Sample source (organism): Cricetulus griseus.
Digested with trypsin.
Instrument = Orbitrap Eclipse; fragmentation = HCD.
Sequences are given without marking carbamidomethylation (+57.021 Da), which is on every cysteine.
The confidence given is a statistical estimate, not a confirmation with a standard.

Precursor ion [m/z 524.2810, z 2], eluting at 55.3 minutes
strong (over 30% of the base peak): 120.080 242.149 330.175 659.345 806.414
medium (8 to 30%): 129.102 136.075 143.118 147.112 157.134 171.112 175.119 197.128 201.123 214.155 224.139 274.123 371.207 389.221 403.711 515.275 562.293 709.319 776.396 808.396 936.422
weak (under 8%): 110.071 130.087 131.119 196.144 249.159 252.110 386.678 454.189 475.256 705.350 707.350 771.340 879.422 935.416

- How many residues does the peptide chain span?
  It contains 10 residues.

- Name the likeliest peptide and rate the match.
  QLFPSGGSVR
Confidence in the match: 0.99

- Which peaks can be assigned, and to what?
  imm(F) at 120.080, y1 at 175.119, a2 at 214.155, b2-H2O at 224.139, b2 at 242.149, y7 2+ at 330.175, b3-H2O at 371.207, b3 at 389.221, y8 2+ at 403.711, y5 at 475.256, precursor-H2O 2+ at 515.275, y6 at 562.293, y7 at 659.345, y8 at 806.414

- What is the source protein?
  Laminin subunit alpha-5 (Lama5, G3HGW6), residues 3083 to 3092 (not unique: other genes encoding it, 1).

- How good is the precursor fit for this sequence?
  The theoretical m/z is 524.2827, which gives an error of -3.3 ppm.

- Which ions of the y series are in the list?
  y1, y5, y6, y7 and y8.